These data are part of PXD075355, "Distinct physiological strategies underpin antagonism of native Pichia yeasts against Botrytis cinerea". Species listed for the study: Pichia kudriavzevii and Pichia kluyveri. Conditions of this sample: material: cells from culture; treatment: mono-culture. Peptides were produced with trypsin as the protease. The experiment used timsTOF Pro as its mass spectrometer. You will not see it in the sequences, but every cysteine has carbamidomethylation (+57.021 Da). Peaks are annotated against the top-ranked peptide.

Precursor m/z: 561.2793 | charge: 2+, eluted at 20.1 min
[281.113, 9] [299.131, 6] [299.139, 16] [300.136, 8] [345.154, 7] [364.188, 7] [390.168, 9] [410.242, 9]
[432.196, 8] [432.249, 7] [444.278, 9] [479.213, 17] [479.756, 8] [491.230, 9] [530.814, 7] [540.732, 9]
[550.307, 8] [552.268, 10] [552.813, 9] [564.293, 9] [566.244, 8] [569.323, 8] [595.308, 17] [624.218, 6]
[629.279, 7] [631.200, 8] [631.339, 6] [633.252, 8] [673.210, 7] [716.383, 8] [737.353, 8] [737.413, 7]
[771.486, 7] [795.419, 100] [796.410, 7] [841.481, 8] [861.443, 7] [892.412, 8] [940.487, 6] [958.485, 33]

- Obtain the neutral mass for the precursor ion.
  The value is 1120.544 Da, the product of (m/z − 1.00728) and 2.

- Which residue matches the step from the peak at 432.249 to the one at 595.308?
  The separation is 163.059, consistent with tyrosine (Y) at residue mass 163.063.

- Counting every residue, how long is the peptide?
  9 residues long.

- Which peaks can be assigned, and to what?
  299.139 a2; 364.188 internal-YSI; 432.249 y4; 479.213 internal-SIYD; 479.756 y8++; 552.268 p-H2O++; 595.308 y5; 795.419 y7; 940.487 y8-H2O; 958.485 y8

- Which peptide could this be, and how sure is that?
  YYSIYDLGK, highly likely

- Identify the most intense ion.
  The signal at m/z 795.419 is annotated y7: the last 7 residues (SIYDLGK), charge 1+.

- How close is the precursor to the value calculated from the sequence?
  Calculated m/z 561.2793 implies an error of 0.0 ppm.